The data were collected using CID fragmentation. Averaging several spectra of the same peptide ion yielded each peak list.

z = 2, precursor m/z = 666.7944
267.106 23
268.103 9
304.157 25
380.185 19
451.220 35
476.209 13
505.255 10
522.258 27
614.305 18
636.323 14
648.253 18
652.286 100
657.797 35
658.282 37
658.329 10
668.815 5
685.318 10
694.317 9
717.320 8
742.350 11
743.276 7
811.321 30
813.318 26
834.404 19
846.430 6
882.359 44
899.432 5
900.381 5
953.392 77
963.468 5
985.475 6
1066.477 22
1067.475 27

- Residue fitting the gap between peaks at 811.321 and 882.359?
  The difference is 71.038, which corresponds to alanine (A), residue mass 71.037.

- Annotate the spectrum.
  * 304.157 = y2 +ER
* 476.209 = y4 +GN[+0.9840]
* 648.253 = y6 +GD
* 811.321 = y7 +Y
* 882.359 = y8 +A
* 953.392 = y9 +A
* 1066.477 = y10 +I
* 267.106 = b2 +EH
* 380.185 = b3 +I
* 451.220 = b4 +A
* 522.258 = b5 +A
* 685.318 = b6 +Y
* 742.350 = b7 +G
* 657.797 = p-H2O(2+)
* 658.282 = p-NH3(2+)
* 1067.475 = y10+i

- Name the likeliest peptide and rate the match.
  EHIAAYGDGN[+0.9840]ER
Match probability: 0.99

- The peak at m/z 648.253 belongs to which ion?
  The m/z 648.253 peak is y6, meaning the last 6 residues (GDGNER), charge 1+.

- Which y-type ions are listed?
  y2, y4, y6, y7, y8, y9 and y10.

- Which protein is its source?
  Glutamine synthetase root isozyme 2 (GLN2, P38560), residues 278 to 289.